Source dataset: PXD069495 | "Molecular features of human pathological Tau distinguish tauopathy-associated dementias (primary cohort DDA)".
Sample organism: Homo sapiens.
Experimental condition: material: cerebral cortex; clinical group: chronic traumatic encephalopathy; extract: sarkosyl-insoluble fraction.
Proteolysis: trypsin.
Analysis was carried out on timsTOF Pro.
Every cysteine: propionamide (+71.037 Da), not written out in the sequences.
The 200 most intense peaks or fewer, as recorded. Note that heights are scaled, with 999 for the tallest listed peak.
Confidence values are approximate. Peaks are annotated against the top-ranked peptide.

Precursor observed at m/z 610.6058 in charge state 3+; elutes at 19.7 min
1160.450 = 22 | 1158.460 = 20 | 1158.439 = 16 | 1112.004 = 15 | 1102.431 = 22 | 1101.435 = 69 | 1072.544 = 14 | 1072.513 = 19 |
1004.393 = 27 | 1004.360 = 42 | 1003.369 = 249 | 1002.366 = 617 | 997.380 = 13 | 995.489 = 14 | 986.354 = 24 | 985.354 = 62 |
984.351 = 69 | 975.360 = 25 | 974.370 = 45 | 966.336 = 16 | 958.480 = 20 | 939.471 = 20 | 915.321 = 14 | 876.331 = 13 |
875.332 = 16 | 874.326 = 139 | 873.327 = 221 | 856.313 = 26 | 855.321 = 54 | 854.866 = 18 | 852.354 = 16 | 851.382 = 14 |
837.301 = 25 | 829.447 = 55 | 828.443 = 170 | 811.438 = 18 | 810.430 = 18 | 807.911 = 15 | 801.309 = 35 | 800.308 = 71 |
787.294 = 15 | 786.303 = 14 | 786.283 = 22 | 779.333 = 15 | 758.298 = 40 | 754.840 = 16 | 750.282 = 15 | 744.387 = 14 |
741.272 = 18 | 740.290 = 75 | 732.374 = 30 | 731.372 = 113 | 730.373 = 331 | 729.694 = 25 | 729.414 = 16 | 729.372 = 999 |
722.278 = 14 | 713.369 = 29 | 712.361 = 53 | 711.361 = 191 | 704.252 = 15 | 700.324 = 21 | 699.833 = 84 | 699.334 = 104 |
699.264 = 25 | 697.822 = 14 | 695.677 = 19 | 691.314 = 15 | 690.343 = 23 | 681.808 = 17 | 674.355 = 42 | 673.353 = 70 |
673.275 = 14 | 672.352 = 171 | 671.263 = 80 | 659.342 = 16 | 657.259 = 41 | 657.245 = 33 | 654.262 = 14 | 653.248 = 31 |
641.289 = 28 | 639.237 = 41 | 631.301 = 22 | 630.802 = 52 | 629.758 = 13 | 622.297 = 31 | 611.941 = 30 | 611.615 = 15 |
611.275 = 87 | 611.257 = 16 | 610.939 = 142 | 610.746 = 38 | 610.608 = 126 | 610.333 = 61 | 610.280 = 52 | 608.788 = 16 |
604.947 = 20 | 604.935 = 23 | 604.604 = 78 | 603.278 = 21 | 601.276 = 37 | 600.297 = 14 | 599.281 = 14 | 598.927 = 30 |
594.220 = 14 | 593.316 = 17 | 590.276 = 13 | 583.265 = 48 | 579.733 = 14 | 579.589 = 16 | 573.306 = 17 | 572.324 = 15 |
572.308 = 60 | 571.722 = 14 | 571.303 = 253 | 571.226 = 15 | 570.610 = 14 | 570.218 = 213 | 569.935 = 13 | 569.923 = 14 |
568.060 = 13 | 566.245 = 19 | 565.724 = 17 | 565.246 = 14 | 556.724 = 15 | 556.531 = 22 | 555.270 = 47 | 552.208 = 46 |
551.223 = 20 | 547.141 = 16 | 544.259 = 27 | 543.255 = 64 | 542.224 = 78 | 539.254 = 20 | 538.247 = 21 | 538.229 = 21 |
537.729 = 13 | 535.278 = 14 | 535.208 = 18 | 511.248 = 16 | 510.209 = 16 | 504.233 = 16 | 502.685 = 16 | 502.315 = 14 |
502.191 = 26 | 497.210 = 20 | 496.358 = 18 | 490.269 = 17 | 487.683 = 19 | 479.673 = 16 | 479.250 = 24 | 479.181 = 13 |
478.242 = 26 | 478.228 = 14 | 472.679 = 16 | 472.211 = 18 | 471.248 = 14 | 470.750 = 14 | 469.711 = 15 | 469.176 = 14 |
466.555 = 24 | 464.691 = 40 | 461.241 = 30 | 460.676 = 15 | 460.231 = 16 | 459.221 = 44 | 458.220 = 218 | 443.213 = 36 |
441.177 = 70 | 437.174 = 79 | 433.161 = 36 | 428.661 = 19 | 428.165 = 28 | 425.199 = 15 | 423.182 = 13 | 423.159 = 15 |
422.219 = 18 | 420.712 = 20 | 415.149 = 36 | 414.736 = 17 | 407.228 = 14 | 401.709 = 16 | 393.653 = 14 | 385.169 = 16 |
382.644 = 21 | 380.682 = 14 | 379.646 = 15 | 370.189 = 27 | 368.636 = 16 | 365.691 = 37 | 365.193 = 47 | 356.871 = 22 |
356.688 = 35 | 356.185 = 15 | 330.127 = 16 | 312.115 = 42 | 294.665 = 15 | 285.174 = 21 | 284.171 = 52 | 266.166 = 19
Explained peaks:
y2 +HK 284.171
y3 +C 458.220
y4 +L 571.303
y5 +T 672.352
y6 +G 729.372
y6^2+ 365.193
y7 +V 828.443
y9 +N[+0.9840]E 1072.513
y11^2+ +ST 630.802
y12^2+ +H 699.334
y14^3+ +TE 543.255
b4 433.161
b5 +H 570.218
b6 +S 657.245
b7 +T 758.298
b8 +N[+0.9840] 873.327
b9 +E 1002.366
b10 +V 1101.435
b10^2+ 551.223
b11 +G 1158.460
b11^2+ 579.733
y6-H2O 711.361
y6-H2O^2+ 356.185
y7-H2O 810.430
y8-H2O 939.471
y13-H2O^2+ 754.840
b4-H2O 415.149
b5-H2O 552.208
b6-H2O 639.237
b7-H2O 740.290
b8-H2O 855.321
b8-H2O^2+ 428.165
b9-H2O 984.351
b10-H2O^2+ 542.224
a9 974.370
precursor-H2O^3+ 604.604
precursor^3+ 610.608
int CH 312.115
int LCH 425.199
int HSTN[+0.9840] 441.177
y2 iso1 285.174
y6^2+ iso1 365.691
y3 iso1 459.221
b5 iso1 571.226
y4 iso1 572.308
y4 iso2 573.306
precursor-H2O^3+ iso1 604.935
precursor^3+ iso1 610.939
precursor^3+ iso2 611.275
precursor^3+ iso3 611.615
y11^2+ iso1 631.301
y5 iso1 673.353
y5 iso2 674.355
y12^2+ iso1 699.833
y6-H2O iso1 712.361
y6-H2O iso2 713.369
y6 iso1 730.373
y6 iso2 731.372
y6 iso3 732.374
y7-H2O iso1 811.438
y7 iso1 829.447
b8 iso1 874.326
b8 iso2 875.332
b8 iso3 876.331
b9-H2O iso1 985.354
b9-H2O iso2 986.354
b9 iso1 1003.369
b10 iso1 1102.431
Candidate peptides:
1. SDTEHSTN[+0.9840]EVGTLCHK | secure
Mods: deamidation on N8; Calculated mass: 1828.7898 Da; Mass error: +3.2 ppm; Intensity explained: 69%; Bonds covered: 12 of 15; Organism: Homo sapiens; Neutral mass: 1828.796 Da; Order not shown by the fragments: S1-D2, T3-E4, H15-K16